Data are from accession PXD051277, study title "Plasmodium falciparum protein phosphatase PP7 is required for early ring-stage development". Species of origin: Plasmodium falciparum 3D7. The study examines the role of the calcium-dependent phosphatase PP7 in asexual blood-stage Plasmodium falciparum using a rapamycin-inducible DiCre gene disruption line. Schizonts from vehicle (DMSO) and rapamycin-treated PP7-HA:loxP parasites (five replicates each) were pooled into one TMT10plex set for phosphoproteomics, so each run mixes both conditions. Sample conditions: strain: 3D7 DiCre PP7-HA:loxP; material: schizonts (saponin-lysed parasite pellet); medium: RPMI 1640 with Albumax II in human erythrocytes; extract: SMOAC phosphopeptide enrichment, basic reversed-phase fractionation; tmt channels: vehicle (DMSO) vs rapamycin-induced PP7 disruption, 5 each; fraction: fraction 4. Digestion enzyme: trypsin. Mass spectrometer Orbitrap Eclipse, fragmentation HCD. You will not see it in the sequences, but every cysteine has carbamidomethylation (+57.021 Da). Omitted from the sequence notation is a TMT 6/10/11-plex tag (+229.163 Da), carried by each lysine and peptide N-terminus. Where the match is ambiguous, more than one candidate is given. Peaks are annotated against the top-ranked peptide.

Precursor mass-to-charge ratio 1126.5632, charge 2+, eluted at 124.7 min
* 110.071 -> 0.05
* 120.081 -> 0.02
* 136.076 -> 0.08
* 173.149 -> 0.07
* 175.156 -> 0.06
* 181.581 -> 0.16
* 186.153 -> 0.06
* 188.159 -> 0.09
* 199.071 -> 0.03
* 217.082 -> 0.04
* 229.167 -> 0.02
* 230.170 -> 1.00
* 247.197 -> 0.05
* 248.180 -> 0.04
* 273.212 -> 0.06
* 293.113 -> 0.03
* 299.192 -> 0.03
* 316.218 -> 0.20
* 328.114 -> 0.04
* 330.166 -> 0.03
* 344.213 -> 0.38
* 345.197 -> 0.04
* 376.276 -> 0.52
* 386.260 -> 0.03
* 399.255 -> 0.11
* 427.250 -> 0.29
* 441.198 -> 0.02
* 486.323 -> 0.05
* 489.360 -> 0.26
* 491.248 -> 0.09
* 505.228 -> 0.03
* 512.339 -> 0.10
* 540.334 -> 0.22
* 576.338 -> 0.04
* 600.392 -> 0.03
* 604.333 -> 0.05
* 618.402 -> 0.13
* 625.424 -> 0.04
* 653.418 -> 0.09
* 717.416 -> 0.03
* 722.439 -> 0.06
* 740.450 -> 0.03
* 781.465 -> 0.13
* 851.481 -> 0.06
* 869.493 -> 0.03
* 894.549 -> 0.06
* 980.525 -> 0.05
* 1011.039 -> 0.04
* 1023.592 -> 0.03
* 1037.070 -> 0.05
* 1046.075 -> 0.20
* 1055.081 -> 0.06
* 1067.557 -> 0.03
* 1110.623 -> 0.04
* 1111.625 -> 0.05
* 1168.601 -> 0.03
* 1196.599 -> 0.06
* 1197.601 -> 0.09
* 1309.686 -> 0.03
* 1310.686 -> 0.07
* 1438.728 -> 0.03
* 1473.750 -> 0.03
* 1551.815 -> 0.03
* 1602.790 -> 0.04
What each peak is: 376.276 = y(1) +K, 489.360 = y(2) +I, 618.402 = y(3) +E, 781.465 = y(4) +Y, 894.549 = y(5) +L, 1023.592 = y(6) +E, 1110.623 = y(7) +S, 344.213 = b(1) +N, 491.248 = b(2) +M[Oxidation], 604.333 = b(3) +L, 717.416 = b(4) +L, 600.392 = y(3)-H2O, 427.250 = b(2)-CH4SO, 540.334 = b(3)-CH4SO, 653.418 = b(4)-CH4SO, 316.218 = a(1), 576.338 = a(3), 330.166 = int. SEL, 136.076 = imm. Y, 230.170 = cleaved tag, 1111.625 = y(7) M+1
Matches:
- NM[Oxidation]LLS[Phospho]EESELYEIK 0.98
Theoretical neutral mass: 2251.1101 Da | Precursor mass error: +0.8 ppm | Explained intensity: 62% | From protein: Uncharacterized protein (PF3D7_1003000, Q8IK06) | Protein positions: 778-791 | Species: Plasmodium falciparum | Observed mass: 2251.112 Da | Order not shown by the fragments: S5-E7